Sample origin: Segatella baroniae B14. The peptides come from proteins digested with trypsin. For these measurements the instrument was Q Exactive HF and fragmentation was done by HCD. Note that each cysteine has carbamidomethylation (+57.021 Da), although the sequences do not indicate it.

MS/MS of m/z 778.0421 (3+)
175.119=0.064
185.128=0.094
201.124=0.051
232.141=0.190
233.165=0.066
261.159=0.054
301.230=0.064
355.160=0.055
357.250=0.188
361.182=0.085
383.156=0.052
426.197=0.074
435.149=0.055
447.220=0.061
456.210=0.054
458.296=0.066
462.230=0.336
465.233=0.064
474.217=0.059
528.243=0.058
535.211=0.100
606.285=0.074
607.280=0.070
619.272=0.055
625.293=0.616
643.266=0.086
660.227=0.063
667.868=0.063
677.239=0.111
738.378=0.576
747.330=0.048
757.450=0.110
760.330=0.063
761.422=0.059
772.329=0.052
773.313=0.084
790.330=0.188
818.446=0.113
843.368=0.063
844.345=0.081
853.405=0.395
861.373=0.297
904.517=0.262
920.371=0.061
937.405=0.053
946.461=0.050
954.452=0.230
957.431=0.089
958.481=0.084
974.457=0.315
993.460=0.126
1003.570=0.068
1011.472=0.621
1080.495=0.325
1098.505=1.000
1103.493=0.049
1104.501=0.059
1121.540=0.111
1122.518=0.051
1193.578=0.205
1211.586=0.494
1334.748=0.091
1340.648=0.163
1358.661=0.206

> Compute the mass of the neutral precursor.
A neutral mass of 2331.104 Da follows from (m/z − 1.00728) × 3.

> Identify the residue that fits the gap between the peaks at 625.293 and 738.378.
A residue mass of 113.084, that of leucine or isoleucine (L/I), matches the observed gap of 113.085.

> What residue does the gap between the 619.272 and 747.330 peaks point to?
The distance between the peaks is 128.058, which fits the residue mass of glutamine (Q), 128.059.

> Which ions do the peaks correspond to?
y10 (1098.51) | y9 (1011.47) | y5 (625.29) | y6 (738.38) | y11 (1211.59) | y7 (853.41) | y4 (462.23) | y10-H2O (1080.50) | b9 (974.46) | b8 (861.37) | y8 (954.45) | y12 (1358.66) | y11-H2O (1193.58) | y2 (232.14) | y12-H2O (1340.65) | y9-H2O (993.46) | b2 (185.13) | b9-NH3 (957.43) | y3 (361.18) | b8-NH3 (844.35) | y5-H2O (607.28) | IF-CO internal (233.17) | y1 (175.12) | b8-H2O (843.37) | b4 (447.22) | b10-NH3 (1104.50) | FDGD internal (435.15) | b6 (619.27) | IF internal (261.16) | LS internal (201.12) | y20-NH3^2+ (1122.52) | a9 (946.46) | b7 (747.33)

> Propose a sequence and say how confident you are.
AIFDGDQNLFLSGTDLYTEGR - 99%

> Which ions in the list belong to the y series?
y1, y2, y3, y4, y5, y6, y7, y8, y9, y10, y11 and y12.